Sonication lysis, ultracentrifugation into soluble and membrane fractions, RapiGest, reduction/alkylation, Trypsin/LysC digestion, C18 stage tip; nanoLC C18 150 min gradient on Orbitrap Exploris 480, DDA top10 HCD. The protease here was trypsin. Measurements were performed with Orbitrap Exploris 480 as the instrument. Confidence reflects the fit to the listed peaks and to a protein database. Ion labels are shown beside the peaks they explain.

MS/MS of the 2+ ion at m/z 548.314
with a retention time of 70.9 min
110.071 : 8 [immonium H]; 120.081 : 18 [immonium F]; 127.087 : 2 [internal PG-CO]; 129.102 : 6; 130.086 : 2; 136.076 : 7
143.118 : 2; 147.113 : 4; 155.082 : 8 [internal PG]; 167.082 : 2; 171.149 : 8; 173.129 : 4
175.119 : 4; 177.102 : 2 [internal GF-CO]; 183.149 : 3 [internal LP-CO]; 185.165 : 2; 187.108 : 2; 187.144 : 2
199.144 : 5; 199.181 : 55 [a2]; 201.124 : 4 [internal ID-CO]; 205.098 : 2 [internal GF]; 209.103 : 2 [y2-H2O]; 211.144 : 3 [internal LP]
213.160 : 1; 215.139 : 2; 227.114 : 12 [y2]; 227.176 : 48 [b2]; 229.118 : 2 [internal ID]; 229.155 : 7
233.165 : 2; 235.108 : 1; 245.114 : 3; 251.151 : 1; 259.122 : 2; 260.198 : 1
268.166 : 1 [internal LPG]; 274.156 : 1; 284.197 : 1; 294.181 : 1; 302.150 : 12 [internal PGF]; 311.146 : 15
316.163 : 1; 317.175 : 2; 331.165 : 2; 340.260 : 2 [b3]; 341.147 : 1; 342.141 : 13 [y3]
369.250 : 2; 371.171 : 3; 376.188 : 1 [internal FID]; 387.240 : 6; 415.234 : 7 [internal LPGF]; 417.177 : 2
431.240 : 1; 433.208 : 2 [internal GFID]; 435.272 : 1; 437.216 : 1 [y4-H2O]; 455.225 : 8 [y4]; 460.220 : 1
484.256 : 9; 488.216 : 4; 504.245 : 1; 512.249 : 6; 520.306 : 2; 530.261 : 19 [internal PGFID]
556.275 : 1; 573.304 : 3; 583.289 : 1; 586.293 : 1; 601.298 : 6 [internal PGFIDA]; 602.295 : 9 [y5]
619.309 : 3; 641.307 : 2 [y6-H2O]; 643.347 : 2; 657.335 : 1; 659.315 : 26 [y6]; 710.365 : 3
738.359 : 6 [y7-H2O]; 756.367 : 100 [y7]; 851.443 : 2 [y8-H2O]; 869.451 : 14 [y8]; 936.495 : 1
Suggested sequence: LILPGFIDAH (secure, 99%)
Explained intensity: 72%; Cleavages seen: 7 of 9; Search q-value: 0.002; Measured neutral mass: 1094.613 Da; Peptide ends: one end was not made by the enzyme; Stretches of unproven order: A9-H10